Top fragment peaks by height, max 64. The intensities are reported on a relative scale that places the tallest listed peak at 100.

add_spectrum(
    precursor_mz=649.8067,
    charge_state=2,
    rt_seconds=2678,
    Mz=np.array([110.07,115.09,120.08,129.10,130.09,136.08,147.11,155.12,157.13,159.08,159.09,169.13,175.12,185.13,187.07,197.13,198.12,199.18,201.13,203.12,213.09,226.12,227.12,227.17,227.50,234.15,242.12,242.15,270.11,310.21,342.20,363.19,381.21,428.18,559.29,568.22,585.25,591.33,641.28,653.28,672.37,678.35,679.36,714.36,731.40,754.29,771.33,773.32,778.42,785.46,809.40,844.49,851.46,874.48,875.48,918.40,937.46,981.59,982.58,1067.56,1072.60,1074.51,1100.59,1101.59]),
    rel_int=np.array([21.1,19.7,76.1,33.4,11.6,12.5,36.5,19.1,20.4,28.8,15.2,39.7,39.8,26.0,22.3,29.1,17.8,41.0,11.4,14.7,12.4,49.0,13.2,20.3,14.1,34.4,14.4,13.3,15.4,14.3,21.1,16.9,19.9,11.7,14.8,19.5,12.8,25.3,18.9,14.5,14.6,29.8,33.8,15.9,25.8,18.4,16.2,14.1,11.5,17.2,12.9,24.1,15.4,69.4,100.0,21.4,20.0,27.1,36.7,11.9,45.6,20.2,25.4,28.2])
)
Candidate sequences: no reliable match
Measured neutral mass: 1297.599 Da

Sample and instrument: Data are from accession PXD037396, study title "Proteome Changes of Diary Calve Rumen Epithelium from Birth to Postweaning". Organism of origin: Bos taurus. Conditions of this sample: strain: Holstein; material: rumen epithelium. The protease used was trypsin. Mass spectrometer: Q Exactive HF. Fragmentation method: HCD.